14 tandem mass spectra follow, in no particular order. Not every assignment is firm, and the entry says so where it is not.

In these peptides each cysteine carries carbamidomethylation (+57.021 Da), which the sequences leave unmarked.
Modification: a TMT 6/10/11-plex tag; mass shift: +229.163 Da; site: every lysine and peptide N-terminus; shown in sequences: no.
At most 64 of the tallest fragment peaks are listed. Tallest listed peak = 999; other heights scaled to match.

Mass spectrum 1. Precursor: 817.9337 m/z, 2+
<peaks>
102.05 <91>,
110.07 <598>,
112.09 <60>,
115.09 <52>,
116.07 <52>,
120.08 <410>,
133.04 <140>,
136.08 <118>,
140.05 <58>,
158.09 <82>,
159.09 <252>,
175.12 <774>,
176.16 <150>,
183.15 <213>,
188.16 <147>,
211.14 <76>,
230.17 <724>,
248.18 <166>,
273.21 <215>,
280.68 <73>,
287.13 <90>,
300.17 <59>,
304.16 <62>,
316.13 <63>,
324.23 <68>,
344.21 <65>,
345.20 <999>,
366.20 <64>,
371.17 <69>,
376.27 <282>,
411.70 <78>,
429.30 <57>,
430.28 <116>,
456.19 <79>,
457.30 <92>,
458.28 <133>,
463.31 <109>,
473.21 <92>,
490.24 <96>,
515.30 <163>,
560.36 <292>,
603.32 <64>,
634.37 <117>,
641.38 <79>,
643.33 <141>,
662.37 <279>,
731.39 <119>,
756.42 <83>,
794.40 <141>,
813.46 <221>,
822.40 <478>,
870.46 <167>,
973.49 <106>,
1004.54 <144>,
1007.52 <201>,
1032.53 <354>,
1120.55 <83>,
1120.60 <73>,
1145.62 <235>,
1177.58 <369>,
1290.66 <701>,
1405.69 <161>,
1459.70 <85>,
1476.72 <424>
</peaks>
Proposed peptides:
1. N(+0.98)IGFCPILWER (99%)
Calculated monoisotopic mass: 1633.8489 Da
Fragment annotation:
102.05,imm. E
112.09,imm. R-17
120.08,imm. F
133.04,imm. C(cam)
158.09,y1-17
159.09,imm. W
175.12,y1
183.15,internal-PI-28
211.14,internal-PI
230.17,whole tag
287.13,y2-17
300.17,internal-LW
304.16,y2
316.13,internal-WE
324.23,internal-PIL
345.20,b1
371.17,internal-CPI
430.28,a2
458.28,b2
473.21,y3-17
490.24,y3
515.30,b3
603.32,y4
634.37,a4
662.37,b4
794.40,a5
813.46,y6
822.40,b5
973.49,y7
1004.54,a7
1032.53,b7
1120.55,y8
1145.62,b8
1177.58,y9
1290.66,y10

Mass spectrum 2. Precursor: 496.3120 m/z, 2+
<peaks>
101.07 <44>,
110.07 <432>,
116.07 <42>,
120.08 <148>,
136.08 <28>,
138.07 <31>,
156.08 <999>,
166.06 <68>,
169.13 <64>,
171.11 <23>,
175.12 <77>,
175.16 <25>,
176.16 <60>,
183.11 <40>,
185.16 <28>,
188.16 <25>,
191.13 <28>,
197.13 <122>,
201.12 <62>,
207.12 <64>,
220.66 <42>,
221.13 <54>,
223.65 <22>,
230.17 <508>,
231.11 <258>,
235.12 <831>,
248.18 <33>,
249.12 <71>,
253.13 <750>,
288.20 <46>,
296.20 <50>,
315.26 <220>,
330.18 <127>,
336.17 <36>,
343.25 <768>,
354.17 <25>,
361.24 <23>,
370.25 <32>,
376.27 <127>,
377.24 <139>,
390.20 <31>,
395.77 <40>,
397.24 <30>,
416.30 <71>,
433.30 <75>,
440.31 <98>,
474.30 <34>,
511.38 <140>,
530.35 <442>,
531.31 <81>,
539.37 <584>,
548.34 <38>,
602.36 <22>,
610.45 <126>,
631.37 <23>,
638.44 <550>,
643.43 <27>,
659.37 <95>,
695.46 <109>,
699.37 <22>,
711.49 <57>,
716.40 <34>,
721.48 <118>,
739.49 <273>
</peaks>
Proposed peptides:
1. LPVVTPH (99%)
Calculated monoisotopic mass: 990.6065 Da
Fragment annotation:
110.07,imm. H
138.07,y1-18
156.08,y1
169.13,internal-PV-28
183.11,internal-VT-18
197.13,internal-PV
201.12,internal-VT
230.17,whole tag
235.12,y2-18
253.13,y2
296.20,internal-PVV
315.26,a1
336.17,y3-18
343.25,b1
354.17,y3
397.24,internal-PVVT
440.31,b2
511.38,a3
539.37,b3
610.45,a4
638.44,b4
711.49,a5
721.48,b5-18
739.49,b5

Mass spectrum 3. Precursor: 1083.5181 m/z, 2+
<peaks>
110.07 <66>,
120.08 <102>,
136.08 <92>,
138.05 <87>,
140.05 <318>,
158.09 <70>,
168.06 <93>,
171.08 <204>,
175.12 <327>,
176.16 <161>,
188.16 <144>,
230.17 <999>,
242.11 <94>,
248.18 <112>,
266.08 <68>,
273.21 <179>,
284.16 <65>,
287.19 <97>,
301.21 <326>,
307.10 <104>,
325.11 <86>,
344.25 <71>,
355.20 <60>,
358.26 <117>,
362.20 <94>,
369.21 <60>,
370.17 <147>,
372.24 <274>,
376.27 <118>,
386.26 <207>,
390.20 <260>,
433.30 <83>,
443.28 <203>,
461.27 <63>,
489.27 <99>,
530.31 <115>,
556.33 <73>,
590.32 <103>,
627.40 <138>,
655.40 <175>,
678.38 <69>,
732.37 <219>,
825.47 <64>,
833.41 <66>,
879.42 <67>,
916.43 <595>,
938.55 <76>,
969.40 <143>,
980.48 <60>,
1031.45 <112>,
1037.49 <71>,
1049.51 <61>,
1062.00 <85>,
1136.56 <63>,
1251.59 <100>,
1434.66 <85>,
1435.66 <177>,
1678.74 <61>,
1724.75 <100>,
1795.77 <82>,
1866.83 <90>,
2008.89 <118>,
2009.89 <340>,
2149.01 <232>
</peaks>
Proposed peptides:
1. AAASSDTFSLW(+31.99)NTSGSFR (35%)
Fragment annotation:
120.08,imm. F
158.09,y1-17
175.12,y1
230.17,whole tag
273.21,a1
301.21,b1
344.25,a2
372.24,b2
443.28,b3
530.31,b4
732.37,b6
833.41,b7
969.40,y8-17
980.48,b8
1049.51,b9-18
1434.66,y12

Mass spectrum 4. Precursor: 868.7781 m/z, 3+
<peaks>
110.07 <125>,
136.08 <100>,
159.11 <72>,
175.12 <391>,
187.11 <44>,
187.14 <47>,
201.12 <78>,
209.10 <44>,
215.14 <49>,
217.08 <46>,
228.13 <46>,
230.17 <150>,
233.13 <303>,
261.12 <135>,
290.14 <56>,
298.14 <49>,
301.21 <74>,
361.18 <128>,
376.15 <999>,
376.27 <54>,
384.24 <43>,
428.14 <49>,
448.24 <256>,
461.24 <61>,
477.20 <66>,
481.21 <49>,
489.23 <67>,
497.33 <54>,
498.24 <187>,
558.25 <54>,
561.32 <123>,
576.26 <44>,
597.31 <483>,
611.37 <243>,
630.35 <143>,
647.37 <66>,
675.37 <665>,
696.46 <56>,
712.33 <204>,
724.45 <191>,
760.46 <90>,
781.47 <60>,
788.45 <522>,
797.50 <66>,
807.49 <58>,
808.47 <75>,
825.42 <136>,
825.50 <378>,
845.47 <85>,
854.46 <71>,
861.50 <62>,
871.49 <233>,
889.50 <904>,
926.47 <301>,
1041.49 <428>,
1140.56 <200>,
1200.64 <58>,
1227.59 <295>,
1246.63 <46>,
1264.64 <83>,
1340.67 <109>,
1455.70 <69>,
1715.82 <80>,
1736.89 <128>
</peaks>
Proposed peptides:
1. AM(+15.99)LNLTPYDLSVDTLDVHADR (99%)
Calculated monoisotopic mass: 2603.3104 Da
Fragment annotation:
110.07,imm. H
136.08,imm. Y
159.11,internal-SV-28
175.12,y1
187.11,internal-SV
187.14,internal-LT-28
201.12,internal-LS
209.10,internal-HA
215.14,internal-LT
217.08,internal-DT
228.13,internal-LN
230.17,whole tag
233.13,internal-PY-28
261.12,internal-PY
290.14,y2
301.21,b1
361.18,y3
376.15,internal-PYD
384.24,b2-64
448.24,b2
477.20,internal-TPYD
481.21,y4-17
489.23,internal-PYDL
497.33,b3-64
498.24,y4
561.32,b3
576.26,internal-PYDLS
597.31,y5
611.37,b4-64
647.37,a4
675.37,b4
712.33,y6
724.45,b5-64
760.46,a5
788.45,b5
825.42,y7
825.50,b6-64
861.50,a6
871.49,b6-18
889.50,b6
926.47,y8
1041.49,y9
1140.56,y10
1200.64,b9-64
1227.59,y11
1246.63,b9-18
1264.64,b9
1340.67,y12
1455.70,y13
1715.82,y15

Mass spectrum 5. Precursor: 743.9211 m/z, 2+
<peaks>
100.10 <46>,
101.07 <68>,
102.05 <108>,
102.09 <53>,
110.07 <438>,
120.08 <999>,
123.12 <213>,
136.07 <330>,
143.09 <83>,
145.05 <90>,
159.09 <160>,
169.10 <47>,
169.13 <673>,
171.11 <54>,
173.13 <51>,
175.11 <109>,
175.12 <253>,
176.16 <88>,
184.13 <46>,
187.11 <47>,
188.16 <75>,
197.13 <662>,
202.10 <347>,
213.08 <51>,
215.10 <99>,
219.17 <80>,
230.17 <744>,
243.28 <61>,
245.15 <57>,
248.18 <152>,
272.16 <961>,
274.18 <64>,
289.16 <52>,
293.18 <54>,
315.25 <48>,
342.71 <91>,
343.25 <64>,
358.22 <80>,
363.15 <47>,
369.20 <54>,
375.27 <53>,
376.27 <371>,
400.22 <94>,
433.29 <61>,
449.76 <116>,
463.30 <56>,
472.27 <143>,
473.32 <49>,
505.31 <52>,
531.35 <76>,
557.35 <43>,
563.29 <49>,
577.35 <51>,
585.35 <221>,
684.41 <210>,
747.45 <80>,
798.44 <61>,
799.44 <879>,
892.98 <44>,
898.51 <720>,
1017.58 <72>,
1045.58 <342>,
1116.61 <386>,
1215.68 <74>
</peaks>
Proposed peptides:
1. QNLVDVFAVPVG (99%)
Calculated monoisotopic mass: 1485.8394 Da
Fragment annotation:
101.07,imm. Q
120.08,imm. F
169.13,internal-VP-28
171.11,internal-AV
175.11,y2
187.11,internal-VD-28
197.13,internal-VP
215.10,internal-VD
230.17,whole tag
272.16,y3
358.22,b1
472.27,b2
557.35,a3
585.35,b3
684.41,b4
799.44,b5
898.51,b6
1017.58,a7
1045.58,b7
1116.61,b8
1215.68,b9

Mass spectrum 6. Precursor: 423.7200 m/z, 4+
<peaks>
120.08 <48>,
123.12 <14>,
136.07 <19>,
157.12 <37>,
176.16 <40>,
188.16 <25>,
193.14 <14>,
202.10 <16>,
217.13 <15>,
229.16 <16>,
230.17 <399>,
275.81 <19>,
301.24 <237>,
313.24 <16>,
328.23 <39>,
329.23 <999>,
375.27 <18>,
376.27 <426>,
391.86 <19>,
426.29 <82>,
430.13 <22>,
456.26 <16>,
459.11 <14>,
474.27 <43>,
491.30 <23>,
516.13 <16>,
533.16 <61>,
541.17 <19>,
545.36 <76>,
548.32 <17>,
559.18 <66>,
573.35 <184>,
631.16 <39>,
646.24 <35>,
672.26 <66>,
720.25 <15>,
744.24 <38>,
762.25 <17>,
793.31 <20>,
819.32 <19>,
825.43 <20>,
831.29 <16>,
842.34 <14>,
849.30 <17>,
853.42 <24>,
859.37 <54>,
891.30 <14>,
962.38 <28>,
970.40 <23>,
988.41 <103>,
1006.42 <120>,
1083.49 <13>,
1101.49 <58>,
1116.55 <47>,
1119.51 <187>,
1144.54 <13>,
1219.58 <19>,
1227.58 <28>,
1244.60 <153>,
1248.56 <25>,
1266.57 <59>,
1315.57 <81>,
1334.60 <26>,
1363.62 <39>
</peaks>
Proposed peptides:
1. VPFIEYQGDK with a calcium ion in place of two protons (+37.947 Da); the site is not settled (90%)
Fragment annotation:
120.08,imm. F
136.07,imm. Y
230.17,whole tag
301.24,a1
329.23,b1
376.27,y1
426.29,b2
459.11,internal-E(+37.95)YQ
474.27,y2-17
491.30,y2
516.13,internal-E(+37.95)YQG
545.36,a3
548.32,y3
573.35,b3
825.43,a5
853.42,b5
988.41,y6-18
1006.42,y6
1101.49,y7-18
1116.55,a7
1119.51,y7
1144.54,b7
1248.56,y8-18
1266.57,y8
1363.62,y9

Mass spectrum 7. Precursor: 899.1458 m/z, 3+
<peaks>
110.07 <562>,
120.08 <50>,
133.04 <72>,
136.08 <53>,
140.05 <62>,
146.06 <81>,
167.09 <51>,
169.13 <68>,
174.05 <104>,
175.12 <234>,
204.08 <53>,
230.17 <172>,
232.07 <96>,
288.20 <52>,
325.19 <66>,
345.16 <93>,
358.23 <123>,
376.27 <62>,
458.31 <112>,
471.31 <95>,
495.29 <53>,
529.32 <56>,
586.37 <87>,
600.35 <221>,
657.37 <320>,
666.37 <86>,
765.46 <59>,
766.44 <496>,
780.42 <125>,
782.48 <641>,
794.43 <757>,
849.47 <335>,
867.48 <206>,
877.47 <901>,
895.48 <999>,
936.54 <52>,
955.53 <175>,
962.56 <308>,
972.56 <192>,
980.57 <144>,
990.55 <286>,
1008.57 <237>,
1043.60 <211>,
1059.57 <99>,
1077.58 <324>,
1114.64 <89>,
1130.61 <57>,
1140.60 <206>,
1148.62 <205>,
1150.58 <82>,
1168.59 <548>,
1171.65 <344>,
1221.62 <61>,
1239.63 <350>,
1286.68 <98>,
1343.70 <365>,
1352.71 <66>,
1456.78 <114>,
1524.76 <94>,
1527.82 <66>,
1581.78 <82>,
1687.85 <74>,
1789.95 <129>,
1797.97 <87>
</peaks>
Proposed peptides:
1. QIEGHTICALGDGAAW(+3.99)PVQGLIR (90%)
Calculated monoisotopic mass: 2694.4115 Da
Fragment annotation:
110.07,imm. H
133.04,imm. C(cam)
175.12,y1
204.08,internal-CA-28
230.17,whole tag
232.07,internal-CA
288.20,y2
325.19,internal-PVQ
345.16,internal-ICA
358.23,b1
458.31,y4
471.31,b2
495.29,internal-PVQGL
586.37,y5
600.35,b3
657.37,b4
765.46,y7-17
766.44,a5
782.48,y7
794.43,b5
867.48,a6
877.47,b6-18
895.48,b6
955.53,y8-17
972.56,y8
980.57,a7
990.55,b7-18
1008.57,b7
1043.60,y9
1114.64,y10
1140.60,a8
1150.58,b8-18
1168.59,b8
1171.65,y11
1221.62,b9-18
1239.63,b9
1286.68,y12
1343.70,y13
1352.71,b10
1456.78,y14
1524.76,b12
1527.82,y15
1581.78,b13
1687.85,y16

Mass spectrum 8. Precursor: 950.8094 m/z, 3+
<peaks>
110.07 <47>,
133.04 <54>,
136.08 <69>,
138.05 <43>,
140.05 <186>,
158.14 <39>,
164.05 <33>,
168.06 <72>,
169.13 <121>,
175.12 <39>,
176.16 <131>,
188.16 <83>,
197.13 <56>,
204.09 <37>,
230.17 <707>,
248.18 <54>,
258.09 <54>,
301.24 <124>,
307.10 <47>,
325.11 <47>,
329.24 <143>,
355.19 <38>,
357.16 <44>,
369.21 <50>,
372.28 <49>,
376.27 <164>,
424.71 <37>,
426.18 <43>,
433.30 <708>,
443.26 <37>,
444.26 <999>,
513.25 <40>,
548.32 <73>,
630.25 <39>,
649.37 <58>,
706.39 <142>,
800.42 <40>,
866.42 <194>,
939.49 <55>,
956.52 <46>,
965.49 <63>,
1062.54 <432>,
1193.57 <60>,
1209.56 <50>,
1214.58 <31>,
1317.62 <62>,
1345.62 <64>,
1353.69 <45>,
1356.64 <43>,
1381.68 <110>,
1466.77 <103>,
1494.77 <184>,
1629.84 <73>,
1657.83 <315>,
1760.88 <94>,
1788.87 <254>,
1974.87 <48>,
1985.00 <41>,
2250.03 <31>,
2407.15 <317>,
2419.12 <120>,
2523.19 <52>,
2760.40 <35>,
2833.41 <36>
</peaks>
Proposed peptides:
1. VDPCVRPCPAIYMPVCGTDGK (99%)
Calculated monoisotopic mass: 2849.4102 Da
Fragment annotation:
133.04,imm. C(cam)
136.08,imm. Y
169.13,internal-PV-28
197.13,internal-PV
230.17,whole tag
258.09,internal-PC
301.24,a1
329.24,b1
357.16,internal-PCV
376.27,y1
424.71,y6-18^2
426.18,internal-PCPA
433.30,y2
444.26,b2
548.32,y3
630.25,internal-PVCGTD
649.37,y4
706.39,y5
800.42,b5
866.42,y6
939.49,b6-17
956.52,b6
965.49,y7
1062.54,y8
1193.57,y9
1209.56,b19^2
1353.69,a10
1356.64,y10
1381.68,b10
1466.77,a11
1494.77,b11
1629.84,a12
1657.83,b12
1760.88,a13
1788.87,b13
1985.00,b15
2407.15,y19

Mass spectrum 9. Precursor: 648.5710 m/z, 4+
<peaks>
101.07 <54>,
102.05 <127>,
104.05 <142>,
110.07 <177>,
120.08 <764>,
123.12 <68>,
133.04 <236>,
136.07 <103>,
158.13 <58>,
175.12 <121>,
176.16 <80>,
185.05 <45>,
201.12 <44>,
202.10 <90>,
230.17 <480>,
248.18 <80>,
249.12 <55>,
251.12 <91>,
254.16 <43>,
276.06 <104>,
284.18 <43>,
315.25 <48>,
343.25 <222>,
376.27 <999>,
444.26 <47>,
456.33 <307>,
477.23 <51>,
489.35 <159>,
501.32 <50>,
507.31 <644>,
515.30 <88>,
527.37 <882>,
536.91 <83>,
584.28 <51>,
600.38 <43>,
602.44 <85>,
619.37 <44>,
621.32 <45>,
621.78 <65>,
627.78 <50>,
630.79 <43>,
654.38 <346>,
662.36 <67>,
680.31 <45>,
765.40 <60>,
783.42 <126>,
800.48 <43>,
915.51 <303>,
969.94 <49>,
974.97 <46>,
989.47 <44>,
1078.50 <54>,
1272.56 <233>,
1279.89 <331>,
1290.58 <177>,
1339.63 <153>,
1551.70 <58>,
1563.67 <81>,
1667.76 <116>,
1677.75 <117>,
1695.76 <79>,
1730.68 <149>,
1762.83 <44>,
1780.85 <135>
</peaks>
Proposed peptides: none found

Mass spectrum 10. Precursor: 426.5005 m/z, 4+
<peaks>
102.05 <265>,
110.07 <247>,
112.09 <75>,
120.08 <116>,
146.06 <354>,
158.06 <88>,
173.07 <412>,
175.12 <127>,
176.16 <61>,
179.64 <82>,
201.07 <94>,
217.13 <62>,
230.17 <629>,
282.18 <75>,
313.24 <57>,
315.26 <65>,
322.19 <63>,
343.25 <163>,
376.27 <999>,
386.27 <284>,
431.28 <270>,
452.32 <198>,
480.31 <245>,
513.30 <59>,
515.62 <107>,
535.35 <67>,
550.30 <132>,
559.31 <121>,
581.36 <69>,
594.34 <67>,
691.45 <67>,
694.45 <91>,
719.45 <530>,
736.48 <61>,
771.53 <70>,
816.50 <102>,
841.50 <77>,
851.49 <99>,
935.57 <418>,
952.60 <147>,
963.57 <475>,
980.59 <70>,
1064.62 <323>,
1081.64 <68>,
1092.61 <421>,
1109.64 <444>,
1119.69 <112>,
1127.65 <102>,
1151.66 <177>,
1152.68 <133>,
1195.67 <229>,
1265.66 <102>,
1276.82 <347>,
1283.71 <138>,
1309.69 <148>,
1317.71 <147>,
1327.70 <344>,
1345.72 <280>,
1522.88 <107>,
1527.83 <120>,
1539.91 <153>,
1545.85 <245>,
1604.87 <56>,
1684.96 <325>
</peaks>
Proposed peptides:
1. RPPRPFEW(+31.99)K (90%)
Calculated monoisotopic mass: 1701.9721 Da
Fragment annotation:
102.05,imm. E
112.09,imm. R-17
120.08,imm. F
230.17,whole tag
282.18,b3-17^2
376.27,y1
386.27,b1
594.34,y2
719.45,b4-17
736.48,b4
816.50,b5-17
952.60,a6
963.57,b6-17
980.59,b6
1081.64,a7
1092.61,b7-17
1109.64,b7
1309.69,b8-18
1317.71,y8
1327.70,b8

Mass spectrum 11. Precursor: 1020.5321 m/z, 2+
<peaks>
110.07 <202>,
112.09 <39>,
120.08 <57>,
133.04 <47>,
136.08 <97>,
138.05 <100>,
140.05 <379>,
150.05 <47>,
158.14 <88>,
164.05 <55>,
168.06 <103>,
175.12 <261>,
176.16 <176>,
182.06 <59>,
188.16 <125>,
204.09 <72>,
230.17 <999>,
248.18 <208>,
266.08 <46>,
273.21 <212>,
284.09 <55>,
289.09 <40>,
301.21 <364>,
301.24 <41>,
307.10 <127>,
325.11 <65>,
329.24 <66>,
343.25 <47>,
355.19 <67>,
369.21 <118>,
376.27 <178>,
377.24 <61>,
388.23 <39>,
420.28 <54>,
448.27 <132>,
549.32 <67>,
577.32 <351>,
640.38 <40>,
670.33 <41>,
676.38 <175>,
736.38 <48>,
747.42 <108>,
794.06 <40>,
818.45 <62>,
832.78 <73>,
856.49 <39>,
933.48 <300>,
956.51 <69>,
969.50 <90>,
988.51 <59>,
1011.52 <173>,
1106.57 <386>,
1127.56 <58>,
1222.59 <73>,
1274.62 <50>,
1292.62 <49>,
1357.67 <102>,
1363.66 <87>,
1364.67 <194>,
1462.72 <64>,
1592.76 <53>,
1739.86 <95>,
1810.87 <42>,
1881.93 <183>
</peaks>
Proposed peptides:
1. AFEVAADHGFTIYGGVR selected as M+1 (99%)
Calculated monoisotopic mass: 2038.0475 Da
Fragment annotation:
110.07,imm. H
112.09,imm. R-17
120.08,imm. F
136.08,imm. Y
175.12,y1
230.17,whole tag
273.21,a1
301.21,b1
388.23,y4
420.28,a2
448.27,b2
549.32,a3
577.32,b3
676.38,b4
747.42,b5
818.45,b6
933.48,b7
969.50,y9
1011.52,prec-17^2
1106.57,y10
1127.56,b9
1274.62,b10
1292.62,y12
1357.67,b11-18
1363.66,y13
1462.72,y14

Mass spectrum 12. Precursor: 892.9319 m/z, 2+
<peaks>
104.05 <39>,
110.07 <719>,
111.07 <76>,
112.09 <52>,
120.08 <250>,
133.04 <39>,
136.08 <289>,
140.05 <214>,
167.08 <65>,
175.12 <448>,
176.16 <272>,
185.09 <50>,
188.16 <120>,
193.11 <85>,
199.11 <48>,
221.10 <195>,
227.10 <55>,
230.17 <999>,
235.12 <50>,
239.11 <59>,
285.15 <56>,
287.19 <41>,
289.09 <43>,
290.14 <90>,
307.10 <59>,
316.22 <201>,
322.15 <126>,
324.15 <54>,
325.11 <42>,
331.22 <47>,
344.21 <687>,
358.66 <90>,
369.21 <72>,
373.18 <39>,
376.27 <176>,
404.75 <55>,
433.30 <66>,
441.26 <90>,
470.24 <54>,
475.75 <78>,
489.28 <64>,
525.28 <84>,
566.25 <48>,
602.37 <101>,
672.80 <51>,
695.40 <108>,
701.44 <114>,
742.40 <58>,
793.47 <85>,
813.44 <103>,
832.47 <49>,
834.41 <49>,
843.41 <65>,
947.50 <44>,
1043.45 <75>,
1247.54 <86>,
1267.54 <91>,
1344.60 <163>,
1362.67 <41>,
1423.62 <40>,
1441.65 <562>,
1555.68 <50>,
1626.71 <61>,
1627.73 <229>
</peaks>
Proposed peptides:
1. NPPGFAFCVFEDR (80%)
2. NPPGFAFCIFDDR (20%)
Different peptides fit this precursor.
Fragment annotation (best match):
112.09,imm. R-17
120.08,imm. F
133.04,imm. C(cam)
175.12,y1
230.17,whole tag
290.14,y2
316.22,a1
344.21,b1
373.18,internal-PGFA
441.26,b2
470.24,internal-PPGFA
566.25,y4
672.80,y11^2
742.40,b5
813.44,b6
1043.45,y8
1247.54,y10
1344.60,y11
1441.65,y12

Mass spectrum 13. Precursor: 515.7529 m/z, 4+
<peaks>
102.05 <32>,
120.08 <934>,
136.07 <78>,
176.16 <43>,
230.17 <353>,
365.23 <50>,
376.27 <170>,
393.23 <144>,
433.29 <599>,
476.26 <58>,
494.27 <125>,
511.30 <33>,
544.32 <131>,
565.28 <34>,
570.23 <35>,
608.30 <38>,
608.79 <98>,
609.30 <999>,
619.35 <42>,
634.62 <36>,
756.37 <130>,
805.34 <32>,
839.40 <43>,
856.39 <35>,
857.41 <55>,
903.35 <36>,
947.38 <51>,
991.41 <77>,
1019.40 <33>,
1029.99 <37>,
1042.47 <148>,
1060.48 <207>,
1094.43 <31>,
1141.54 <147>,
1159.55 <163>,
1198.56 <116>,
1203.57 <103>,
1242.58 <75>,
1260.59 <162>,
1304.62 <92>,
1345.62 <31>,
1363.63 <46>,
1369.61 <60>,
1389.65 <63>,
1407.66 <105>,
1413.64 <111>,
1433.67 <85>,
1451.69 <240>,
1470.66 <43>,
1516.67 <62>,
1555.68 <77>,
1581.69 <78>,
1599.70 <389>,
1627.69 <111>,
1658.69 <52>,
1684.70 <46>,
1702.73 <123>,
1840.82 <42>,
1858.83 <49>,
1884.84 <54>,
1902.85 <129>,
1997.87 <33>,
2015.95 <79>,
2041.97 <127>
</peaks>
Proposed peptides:
1. YTDFTVFTAGAGEGK with a calcium ion in place of two protons (+37.947 Da); the site is not settled (90%)
Fragment annotation:
120.08,imm. F
136.07,imm. Y
230.17,whole tag
365.23,a1
376.27,y1
393.23,b1
433.29,y2
476.26,b2-18
494.27,b2
609.30,b3
756.37,b4
839.40,b5-18
856.39,y7
857.41,b5
1203.57,y10
1304.62,y11
1433.67,y12-18
1451.69,y12
1599.70,a13
1627.69,b13
1684.70,b14

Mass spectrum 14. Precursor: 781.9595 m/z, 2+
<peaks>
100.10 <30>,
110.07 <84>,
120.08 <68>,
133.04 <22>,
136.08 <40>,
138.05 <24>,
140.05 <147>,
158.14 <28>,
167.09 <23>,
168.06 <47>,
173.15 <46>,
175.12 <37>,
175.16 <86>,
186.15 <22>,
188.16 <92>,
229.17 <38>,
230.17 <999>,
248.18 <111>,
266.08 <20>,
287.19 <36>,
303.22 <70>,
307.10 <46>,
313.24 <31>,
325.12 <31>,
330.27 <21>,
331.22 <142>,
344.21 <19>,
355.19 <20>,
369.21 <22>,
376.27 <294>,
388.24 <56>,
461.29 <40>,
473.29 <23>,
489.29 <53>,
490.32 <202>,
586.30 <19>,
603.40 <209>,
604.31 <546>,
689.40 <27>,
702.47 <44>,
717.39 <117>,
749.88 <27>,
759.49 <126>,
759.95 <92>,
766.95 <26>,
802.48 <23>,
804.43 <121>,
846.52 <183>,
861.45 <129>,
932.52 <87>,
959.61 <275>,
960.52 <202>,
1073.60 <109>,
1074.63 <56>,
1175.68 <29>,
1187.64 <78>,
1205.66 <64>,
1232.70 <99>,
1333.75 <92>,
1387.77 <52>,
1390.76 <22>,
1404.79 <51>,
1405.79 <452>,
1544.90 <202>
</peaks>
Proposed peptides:
1. TGTDLSGVLNK (99%)
Calculated monoisotopic mass: 1561.9081 Da
Fragment annotation:
230.17,whole tag
303.22,a1
331.22,b1
376.27,y1
388.24,b2
461.29,a3
473.29,y2-17
489.29,b3
490.32,y2
586.30,b4-18
603.40,y3
604.31,b4
689.40,a5
702.47,y4
717.39,b5
759.49,y5
804.43,b6
846.52,y6
861.45,b7
932.52,a8
959.61,y7
960.52,b8
1073.60,b9
1074.63,y8
1175.68,y9
1187.64,b10
1232.70,y10

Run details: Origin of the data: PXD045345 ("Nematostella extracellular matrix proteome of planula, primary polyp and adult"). The sample under study is from Nematostella vectensis. Protein digestion was performed with trypsin. Acquired on Q Exactive.